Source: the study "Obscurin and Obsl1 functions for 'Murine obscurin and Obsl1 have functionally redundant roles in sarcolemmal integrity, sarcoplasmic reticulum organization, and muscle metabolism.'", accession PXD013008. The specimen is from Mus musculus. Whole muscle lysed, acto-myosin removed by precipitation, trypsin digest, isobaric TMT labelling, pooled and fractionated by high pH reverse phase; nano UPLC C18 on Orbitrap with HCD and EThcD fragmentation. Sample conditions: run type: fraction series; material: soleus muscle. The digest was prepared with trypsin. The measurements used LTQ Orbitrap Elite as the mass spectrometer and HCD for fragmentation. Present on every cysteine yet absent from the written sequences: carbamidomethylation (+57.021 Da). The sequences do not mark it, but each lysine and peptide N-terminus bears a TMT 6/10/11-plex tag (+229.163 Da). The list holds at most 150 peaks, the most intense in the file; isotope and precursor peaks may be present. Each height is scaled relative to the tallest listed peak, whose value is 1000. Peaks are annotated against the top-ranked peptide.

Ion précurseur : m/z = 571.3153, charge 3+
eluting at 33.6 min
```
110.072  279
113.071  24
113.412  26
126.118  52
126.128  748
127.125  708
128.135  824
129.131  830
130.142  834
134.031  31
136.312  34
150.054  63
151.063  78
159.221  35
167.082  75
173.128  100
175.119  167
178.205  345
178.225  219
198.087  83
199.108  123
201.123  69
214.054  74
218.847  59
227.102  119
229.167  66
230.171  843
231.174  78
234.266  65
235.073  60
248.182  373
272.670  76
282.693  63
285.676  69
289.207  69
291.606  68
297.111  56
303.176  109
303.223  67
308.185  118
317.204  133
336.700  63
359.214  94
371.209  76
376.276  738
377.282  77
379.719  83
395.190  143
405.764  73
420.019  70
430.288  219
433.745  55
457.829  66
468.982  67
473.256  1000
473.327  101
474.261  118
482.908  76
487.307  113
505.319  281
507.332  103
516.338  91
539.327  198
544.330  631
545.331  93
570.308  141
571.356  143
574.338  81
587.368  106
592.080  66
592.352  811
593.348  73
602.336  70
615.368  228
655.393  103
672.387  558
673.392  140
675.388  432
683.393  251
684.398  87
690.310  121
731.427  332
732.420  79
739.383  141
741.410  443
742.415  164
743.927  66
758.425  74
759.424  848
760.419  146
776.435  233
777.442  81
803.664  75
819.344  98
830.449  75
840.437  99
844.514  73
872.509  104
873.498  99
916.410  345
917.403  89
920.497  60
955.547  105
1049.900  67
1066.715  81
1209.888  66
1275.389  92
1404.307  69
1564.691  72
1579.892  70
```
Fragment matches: y1 +K (376.28); y2 +E (505.32); y3 +S (592.35); y4 +M[Oxidation] (739.38); y5 +T (840.44); b1 +S (317.20); b2 +L (430.29); b3 +N (544.33); b4 +A (615.37); b5 +G (672.39); b6 +S (759.42); b7 +L (872.51); y2-H2O (487.31); y3-H2O (574.34); y4-CH4SO (675.39); y5-CH4SO (776.44); b6-H2O (741.41); b8-H2O (955.55); a1 (289.21); a3 (516.34); a6 (731.43); a7 (844.51); intact tag (230.17); tag reporter (126.12); tag reporter (126.13); tag reporter (127.13); tag reporter (128.14); tag reporter (129.13); tag reporter (130.14); intact tag iso1 (231.17); y1 iso1 (377.28); b3 iso1 (545.33); b5 iso1 (673.39); b6-H2O iso1 (742.42); y5-CH4SO iso1 (777.44)
Rank 1: SLNAGSLTM[Oxidation]SEK [99%]
Modified residues: oxidation on M9
Precursor mass error: +0.8 ppm
Share of listed intensity explained: 59%
Bond coverage: 11 of 11
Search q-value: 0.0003
Order not shown by the fragments: none